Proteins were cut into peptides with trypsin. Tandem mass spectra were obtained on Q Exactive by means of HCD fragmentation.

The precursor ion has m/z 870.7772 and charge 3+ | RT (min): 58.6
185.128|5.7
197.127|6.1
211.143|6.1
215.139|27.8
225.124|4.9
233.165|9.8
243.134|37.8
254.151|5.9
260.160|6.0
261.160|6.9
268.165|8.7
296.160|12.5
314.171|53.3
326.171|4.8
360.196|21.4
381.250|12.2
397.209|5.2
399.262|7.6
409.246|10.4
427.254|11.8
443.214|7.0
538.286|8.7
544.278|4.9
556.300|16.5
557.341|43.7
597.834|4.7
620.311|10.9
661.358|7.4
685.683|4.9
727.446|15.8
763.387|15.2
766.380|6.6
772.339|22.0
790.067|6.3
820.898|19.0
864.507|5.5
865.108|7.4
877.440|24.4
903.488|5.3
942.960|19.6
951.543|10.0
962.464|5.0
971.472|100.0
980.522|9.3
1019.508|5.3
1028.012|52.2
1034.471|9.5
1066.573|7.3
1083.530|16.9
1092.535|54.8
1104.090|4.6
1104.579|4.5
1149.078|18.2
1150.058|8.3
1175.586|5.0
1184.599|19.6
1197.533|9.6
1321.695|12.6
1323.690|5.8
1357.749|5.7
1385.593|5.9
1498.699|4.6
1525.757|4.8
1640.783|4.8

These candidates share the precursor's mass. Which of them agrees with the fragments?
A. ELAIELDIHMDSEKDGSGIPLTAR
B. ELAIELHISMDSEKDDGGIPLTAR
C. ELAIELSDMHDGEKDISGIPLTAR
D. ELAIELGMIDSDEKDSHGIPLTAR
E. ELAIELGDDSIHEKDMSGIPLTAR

Answer: D, ELAIELGMIDSDEKDSHGIPLTAR.

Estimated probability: 99%
Matched peaks: [(185.128, "int(LA)"), (211.143, "int(IP)"), (215.139, "a2"), (225.124, "b2-H2O"), (243.134, "b2"), (268.165, "int(GIP)"), (296.160, "b3-H2O"), (314.171, "b3"), (381.250, "int(GIPL)"), (399.262, "a4"), (409.246, "b4-H2O"), (427.254, "b4"), (538.286, "b5-H2O"), (556.300, "b5"), (557.341, "y5"), (597.834, "y11++"), (727.446, "y7"), (763.387, "y14++"), (790.067, "y22+++"), (820.898, "y15++"), (864.507, "y8"), (865.108, "precursor-NH3+++"), (877.440, "y16++"), (942.960, "y17++"), (951.543, "y9"), (962.464, "y18-H2O++"), (971.472, "y18++"), (1019.508, "y19-NH3++"), (1028.012, "y19++"), (1066.573, "y10"), (1083.530, "y20-H2O++"), (1092.535, "y20++"), (1149.078, "y21++"), (1175.586, "y22-H2O++"), (1184.599, "y22++"), (1323.690, "y12"), (1525.757, "y14"), (1640.783, "y15")]